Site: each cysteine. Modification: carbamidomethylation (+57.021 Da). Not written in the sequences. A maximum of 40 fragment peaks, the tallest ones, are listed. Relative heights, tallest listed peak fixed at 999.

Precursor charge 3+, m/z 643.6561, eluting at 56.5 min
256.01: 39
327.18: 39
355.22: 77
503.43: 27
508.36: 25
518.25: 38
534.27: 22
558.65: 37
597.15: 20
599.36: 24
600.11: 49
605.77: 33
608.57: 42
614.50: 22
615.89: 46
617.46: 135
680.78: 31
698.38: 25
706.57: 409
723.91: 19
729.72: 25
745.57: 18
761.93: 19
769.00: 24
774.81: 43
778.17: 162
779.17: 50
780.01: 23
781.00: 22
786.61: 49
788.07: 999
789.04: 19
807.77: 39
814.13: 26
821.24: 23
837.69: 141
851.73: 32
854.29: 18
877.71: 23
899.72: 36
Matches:
#1 (+27.99)-INVYYNEATGNKYVPR (0.35)
Assignments: y_13²⁺ 788.07, y_12²⁺ 706.57, b_6-NH3 778.17, y_14²⁺ 837.69, b_3 355.22, b_6-NH3+i 779.17, a_3 327.18, b_2 256.01, b_4 518.25, y_9²⁺ 503.43, y_4 534.27

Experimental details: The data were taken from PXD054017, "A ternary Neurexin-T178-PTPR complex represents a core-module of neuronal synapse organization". Species in the dataset: Mus musculus and Rattus norvegicus. Brain or neuron membrane fractions solubilized in CL-91, affinity-purified, run briefly on SDS-PAGE, lanes cut in two sections, in-gel trypsin digest; nanoLC C18, acetic acid/acetonitrile gradient, Orbitrap Elite (CID top10) or Q Exactive HF-X (HCD top25), positive mode. Conditions of this sample: material: brain membrane fraction; treatment: affinity purification with anti-RTN4R; method: Orbitrap Elite, CID top10. The sample was digested using trypsin. Low-resolution MS/MS; allow 0.5 m/z on fragment masses.